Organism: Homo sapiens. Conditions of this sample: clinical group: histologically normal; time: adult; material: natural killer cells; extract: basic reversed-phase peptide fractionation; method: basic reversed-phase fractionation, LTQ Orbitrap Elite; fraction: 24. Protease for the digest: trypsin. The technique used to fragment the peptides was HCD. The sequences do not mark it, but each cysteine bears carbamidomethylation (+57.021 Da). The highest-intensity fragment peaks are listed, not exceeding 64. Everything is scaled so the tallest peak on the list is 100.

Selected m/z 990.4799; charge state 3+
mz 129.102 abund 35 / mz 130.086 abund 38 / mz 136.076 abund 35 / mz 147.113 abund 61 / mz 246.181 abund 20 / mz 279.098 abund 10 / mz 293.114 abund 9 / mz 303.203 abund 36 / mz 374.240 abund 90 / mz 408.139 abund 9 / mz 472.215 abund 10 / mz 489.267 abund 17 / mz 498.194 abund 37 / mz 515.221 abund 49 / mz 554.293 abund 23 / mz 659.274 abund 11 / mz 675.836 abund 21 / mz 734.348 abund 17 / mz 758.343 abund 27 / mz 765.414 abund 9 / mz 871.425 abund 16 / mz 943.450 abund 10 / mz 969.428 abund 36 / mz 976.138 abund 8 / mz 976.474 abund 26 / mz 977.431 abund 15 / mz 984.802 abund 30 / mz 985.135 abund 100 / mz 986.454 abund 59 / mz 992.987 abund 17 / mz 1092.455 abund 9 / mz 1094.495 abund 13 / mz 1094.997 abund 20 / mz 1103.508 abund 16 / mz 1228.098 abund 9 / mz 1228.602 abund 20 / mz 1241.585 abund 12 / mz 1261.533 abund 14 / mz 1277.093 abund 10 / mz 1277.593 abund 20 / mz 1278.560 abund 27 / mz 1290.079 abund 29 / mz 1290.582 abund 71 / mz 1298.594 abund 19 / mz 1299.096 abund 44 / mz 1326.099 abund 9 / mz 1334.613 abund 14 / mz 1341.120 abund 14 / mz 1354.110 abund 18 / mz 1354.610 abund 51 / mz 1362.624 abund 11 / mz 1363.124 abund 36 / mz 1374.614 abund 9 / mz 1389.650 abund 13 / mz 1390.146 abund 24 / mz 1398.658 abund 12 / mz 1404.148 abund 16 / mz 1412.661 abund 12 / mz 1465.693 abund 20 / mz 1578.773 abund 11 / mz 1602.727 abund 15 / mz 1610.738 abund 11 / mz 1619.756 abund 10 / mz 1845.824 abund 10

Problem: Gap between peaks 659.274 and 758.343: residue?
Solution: That is a gap of 99.069, so it matches valine (V) (residue mass 99.068).

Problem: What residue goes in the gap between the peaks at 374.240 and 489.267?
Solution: The observed gap, 115.027, agrees with the residue mass of aspartate (D), 115.027.

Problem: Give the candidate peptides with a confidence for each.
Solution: [+43.0058]-RAEDGSVIDYELIDQDARDLYDAGVK (prob. 99%)

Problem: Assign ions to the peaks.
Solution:
m/z 129.102: y1-H2O
m/z 130.086: y1-NH3
m/z 136.076: imm Y
m/z 147.113: y1
m/z 246.181: y2
m/z 279.098: internal DY
m/z 293.114: internal YE
m/z 303.203: y3
m/z 374.240: y4
m/z 408.139: internal DYE
m/z 489.267: y5
m/z 498.194: b4-NH3
m/z 515.221: b4
m/z 554.293: y10²⁺
m/z 659.274: b6
m/z 675.836: y12²⁺
m/z 758.343: b7
m/z 765.414: y7
m/z 871.425: b8
m/z 969.428: b9-NH3
m/z 984.802: parent-NH3³⁺
m/z 985.135: parent-NH3³⁺+i
m/z 986.454: b9
m/z 1094.495: b19-NH3²⁺
m/z 1094.997: b19-NH3²⁺+i
m/z 1228.098: y22²⁺
m/z 1228.602: y22²⁺+i
m/z 1261.533: b11-NH3
m/z 1277.093: y23-NH3²⁺
m/z 1277.593: y23-NH3²⁺+i
m/z 1278.560: b11
m/z 1290.079: b22-NH3²⁺
m/z 1290.582: b22-NH3²⁺+i
m/z 1298.594: b22²⁺
m/z 1299.096: b22²⁺+i
m/z 1354.110: b24-NH3²⁺
m/z 1354.610: b24-NH3²⁺+i
m/z 1362.624: b24²⁺
m/z 1374.614: b12-NH3
m/z 1465.693: y13
m/z 1578.773: y14
m/z 1602.727: b14-NH3
m/z 1619.756: b14
m/z 1845.824: b16-NH3

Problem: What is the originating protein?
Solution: Annexin A2 (ANXA2, P07355), residues 179 to 204.

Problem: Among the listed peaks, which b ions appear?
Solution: b4, b6, b7, b8, b9, b11, b14, b22 and b24.

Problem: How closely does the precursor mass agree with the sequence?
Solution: Compared with the calculated m/z (990.4756), the error amounts to +4.3 ppm.